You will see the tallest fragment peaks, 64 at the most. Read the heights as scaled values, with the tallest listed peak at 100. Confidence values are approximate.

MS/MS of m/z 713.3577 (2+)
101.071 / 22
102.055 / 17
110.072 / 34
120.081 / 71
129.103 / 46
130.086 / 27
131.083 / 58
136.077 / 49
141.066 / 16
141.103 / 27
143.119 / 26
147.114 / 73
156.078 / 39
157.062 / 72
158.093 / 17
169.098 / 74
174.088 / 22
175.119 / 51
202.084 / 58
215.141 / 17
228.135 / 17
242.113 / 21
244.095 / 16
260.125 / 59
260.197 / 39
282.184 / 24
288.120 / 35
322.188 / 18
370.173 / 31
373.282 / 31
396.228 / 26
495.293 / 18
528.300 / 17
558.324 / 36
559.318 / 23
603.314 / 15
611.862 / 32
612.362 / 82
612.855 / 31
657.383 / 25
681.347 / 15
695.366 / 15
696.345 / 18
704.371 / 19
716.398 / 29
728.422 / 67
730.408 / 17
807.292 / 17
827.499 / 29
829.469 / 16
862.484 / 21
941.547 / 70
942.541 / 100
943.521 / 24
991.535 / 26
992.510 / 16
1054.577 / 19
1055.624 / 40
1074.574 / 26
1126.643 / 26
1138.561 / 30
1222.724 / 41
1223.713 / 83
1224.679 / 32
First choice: [+57.0215]-TEM[+15.9949]ENEFVLIK
Reliability: 60%
Other contenders: TE[+57.0215]M[+15.9949]ENEFVLIK (10%)
Assignments for the leading candidate:
y1	147.11
imm(F)	120.08
a2	260.13
a1	131.08
y1-18	129.10
y2	260.20
b2	288.12
y3	373.28
y9	1138.56
y1-17	130.09
y8	991.54
imm(E)	102.06
b6	807.29

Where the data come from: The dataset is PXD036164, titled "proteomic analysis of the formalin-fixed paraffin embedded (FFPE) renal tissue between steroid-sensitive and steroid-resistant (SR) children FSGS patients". Species: Homo sapiens. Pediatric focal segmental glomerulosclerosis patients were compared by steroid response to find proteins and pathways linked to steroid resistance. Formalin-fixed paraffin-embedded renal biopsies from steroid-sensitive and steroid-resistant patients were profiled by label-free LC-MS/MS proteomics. Experimental condition: material: kidney biopsy, formalin-fixed paraffin-embedded; clinical group: focal segmental glomerulosclerosis (children). Protease for the digest: trypsin. Spectra were acquired by HCD fragmentation; the instrument was Q Exactive HF.